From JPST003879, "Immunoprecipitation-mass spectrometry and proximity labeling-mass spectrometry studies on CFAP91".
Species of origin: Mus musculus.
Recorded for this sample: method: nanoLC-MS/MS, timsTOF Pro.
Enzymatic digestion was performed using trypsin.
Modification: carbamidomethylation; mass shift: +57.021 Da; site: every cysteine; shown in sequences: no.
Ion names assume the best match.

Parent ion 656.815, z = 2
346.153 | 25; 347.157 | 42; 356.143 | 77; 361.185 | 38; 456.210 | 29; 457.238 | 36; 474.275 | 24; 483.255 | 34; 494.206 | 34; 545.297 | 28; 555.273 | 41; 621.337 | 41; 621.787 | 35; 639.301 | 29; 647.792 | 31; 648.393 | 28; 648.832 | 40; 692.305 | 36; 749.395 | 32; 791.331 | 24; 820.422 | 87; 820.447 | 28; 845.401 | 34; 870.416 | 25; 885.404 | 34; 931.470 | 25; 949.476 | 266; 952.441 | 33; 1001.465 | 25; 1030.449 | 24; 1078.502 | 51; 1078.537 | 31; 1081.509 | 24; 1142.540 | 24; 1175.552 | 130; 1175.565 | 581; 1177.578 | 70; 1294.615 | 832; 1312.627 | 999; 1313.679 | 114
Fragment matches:
- y3+, 361.185
- y4+, 474.275
- y5+, 621.337
- y6+, 749.395
- y7+, 820.422
- y8+, 949.476
- y9+, 1078.502
- y10+, 1175.565
- b6+, 692.305
- b8+, 952.441
- y4-NH3+, 457.238
- y8-H2O+, 931.470
- b3-H2O+, 346.153
- parent+, 1312.627
- internal-PEE, 356.143
Best match: HPEEAQFLGER (prob. 99%)
Modified residues: none
Bonds covered: 8 of 10
Source protein: Adenylate kinase 9 (Ak9, G3UYQ4)
Position in protein: 1113-1123
Precursor neutral mass: 1311.615 Da
Order not shown by the fragments: G9-R11